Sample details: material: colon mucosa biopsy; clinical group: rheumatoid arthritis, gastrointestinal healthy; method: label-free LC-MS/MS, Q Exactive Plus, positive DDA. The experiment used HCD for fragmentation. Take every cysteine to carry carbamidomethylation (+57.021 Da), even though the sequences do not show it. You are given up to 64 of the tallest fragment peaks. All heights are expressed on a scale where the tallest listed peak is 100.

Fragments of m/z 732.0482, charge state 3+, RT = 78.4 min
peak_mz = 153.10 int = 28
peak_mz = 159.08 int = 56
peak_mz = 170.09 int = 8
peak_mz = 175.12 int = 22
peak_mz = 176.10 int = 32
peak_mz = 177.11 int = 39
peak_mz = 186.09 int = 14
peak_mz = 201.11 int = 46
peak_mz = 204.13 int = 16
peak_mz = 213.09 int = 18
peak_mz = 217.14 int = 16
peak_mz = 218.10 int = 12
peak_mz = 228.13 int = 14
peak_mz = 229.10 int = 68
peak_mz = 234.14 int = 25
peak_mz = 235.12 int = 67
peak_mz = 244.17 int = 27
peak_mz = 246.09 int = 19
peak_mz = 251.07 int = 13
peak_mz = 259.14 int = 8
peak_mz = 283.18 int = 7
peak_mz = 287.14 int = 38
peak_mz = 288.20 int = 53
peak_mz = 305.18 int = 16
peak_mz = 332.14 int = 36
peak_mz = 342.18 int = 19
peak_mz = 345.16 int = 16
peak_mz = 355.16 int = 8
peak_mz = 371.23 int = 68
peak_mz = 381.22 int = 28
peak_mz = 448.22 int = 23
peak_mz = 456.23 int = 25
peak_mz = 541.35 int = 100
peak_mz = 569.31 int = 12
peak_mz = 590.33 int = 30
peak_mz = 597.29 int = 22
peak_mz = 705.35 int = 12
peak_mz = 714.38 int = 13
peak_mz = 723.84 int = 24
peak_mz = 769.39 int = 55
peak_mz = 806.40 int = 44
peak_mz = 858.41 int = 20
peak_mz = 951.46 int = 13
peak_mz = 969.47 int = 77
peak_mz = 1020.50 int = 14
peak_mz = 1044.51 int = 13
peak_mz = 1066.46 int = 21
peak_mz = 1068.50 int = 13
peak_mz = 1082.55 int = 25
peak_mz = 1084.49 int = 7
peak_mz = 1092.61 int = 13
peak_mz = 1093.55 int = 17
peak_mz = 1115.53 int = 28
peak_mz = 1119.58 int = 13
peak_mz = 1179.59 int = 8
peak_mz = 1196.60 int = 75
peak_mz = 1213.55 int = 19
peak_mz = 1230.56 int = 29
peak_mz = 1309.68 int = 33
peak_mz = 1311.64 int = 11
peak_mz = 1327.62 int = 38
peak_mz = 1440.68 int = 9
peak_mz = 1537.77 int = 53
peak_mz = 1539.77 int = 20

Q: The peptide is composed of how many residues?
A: 19 residues.

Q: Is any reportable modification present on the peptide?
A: None.

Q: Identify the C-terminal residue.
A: K, lysine.

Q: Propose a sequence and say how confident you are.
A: NKKTGQPMINLYTDRETGK
Confidence: 99%

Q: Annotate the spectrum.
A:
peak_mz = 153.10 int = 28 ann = n/a
peak_mz = 159.08 int = 56 ann = n/a
peak_mz = 170.09 int = 8 ann = n/a
peak_mz = 175.12 int = 22 ann = n/a
peak_mz = 176.10 int = 32 ann = n/a
peak_mz = 177.11 int = 39 ann = n/a
peak_mz = 186.09 int = 14 ann = n/a
peak_mz = 201.11 int = 46 ann = n/a
peak_mz = 204.13 int = 16 ann = y(2)
peak_mz = 213.09 int = 18 ann = n/a
peak_mz = 217.14 int = 16 ann = n/a
peak_mz = 218.10 int = 12 ann = n/a
peak_mz = 228.13 int = 14 ann = b(4)-NH3(2+)
peak_mz = 229.10 int = 68 ann = n/a
peak_mz = 234.14 int = 25 ann = n/a
peak_mz = 235.12 int = 67 ann = n/a
peak_mz = 244.17 int = 27 ann = n/a
peak_mz = 246.09 int = 19 ann = n/a
peak_mz = 251.07 int = 13 ann = n/a
peak_mz = 259.14 int = 8 ann = n/a
peak_mz = 283.18 int = 7 ann = n/a
peak_mz = 287.14 int = 38 ann = TGQ internal
peak_mz = 288.20 int = 53 ann = n/a
peak_mz = 305.18 int = 16 ann = y(3)
peak_mz = 332.14 int = 36 ann = n/a
peak_mz = 342.18 int = 19 ann = PMI internal
peak_mz = 345.16 int = 16 ann = n/a
peak_mz = 355.16 int = 8 ann = n/a
peak_mz = 371.23 int = 68 ann = n/a
peak_mz = 381.22 int = 28 ann = n/a
peak_mz = 448.22 int = 23 ann = n/a
peak_mz = 456.23 int = 25 ann = PMIN internal
peak_mz = 541.35 int = 100 ann = n/a
peak_mz = 569.31 int = 12 ann = PMINL internal
peak_mz = 590.33 int = 30 ann = y(5)
peak_mz = 597.29 int = 22 ann = n/a
peak_mz = 705.35 int = 12 ann = y(6)
peak_mz = 714.38 int = 13 ann = n/a
peak_mz = 723.84 int = 24 ann = n/a
peak_mz = 769.39 int = 55 ann = y(13)(2+)
peak_mz = 806.40 int = 44 ann = y(7)
peak_mz = 858.41 int = 20 ann = n/a
peak_mz = 951.46 int = 13 ann = y(8)-H2O
peak_mz = 969.47 int = 77 ann = y(8)
peak_mz = 1020.50 int = 14 ann = n/a
peak_mz = 1044.51 int = 13 ann = n/a
peak_mz = 1066.46 int = 21 ann = n/a
peak_mz = 1068.50 int = 13 ann = n/a
peak_mz = 1082.55 int = 25 ann = y(9)
peak_mz = 1084.49 int = 7 ann = n/a
peak_mz = 1092.61 int = 13 ann = n/a
peak_mz = 1093.55 int = 17 ann = n/a
peak_mz = 1115.53 int = 28 ann = n/a
peak_mz = 1119.58 int = 13 ann = n/a
peak_mz = 1179.59 int = 8 ann = n/a
peak_mz = 1196.60 int = 75 ann = y(10)
peak_mz = 1213.55 int = 19 ann = n/a
peak_mz = 1230.56 int = 29 ann = n/a
peak_mz = 1309.68 int = 33 ann = y(11)
peak_mz = 1311.64 int = 11 ann = n/a
peak_mz = 1327.62 int = 38 ann = n/a
peak_mz = 1440.68 int = 9 ann = n/a
peak_mz = 1537.77 int = 53 ann = y(13)
peak_mz = 1539.77 int = 20 ann = n/a

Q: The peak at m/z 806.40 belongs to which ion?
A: The peak at m/z 806.40 is the ion y(7), which here means the last 7 residues (TDRETGK), charge 1+.

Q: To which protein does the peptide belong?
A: RNA-binding protein FUS (FUS, P35637), residues 314 to 332.

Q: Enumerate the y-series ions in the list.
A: y2, y3, y5, y6, y7, y8, y9, y10, y11 and y13.